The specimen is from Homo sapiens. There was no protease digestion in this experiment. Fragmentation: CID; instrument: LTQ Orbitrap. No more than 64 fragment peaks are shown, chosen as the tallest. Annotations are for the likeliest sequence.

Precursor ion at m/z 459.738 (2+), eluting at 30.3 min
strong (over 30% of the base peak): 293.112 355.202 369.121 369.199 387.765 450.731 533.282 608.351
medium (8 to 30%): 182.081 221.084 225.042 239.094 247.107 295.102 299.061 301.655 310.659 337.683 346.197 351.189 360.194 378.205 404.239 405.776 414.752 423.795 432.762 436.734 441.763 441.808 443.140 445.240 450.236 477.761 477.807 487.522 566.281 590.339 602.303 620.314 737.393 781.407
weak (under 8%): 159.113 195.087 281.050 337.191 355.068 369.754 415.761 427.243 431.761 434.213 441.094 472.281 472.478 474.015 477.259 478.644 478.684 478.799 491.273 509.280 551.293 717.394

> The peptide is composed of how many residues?
8 residues.

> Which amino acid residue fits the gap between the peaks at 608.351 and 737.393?
The interval measures 129.042 and matches glutamate (E), residue mass 129.043.

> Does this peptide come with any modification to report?
No, none.

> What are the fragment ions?
182.081 y1 +Y; 781.407 y7; 195.087 b2 +HG; 509.280 b5 +KVS; 608.351 b6 +V; 737.393 b7 +E; 369.199 b7++; 293.112 y2-H2O; 404.239 b4-H2O; 491.273 b5-H2O; 590.339 b6-H2O; 360.194 b7-H2O++; 450.731 p-H2O++

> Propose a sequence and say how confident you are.
- HGKVSVEY, probability 99%

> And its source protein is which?
Ribosomal RNA small subunit methyltransferase NEP1 (EMG1, Q92979), residues 205 to 212.

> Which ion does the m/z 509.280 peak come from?
The annotation at m/z 509.280 is b5, which stands for the first 5 residues (HGKVS), charge 1+.

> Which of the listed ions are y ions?
y1 and y7.

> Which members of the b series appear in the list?
b2, b5, b6 and b7.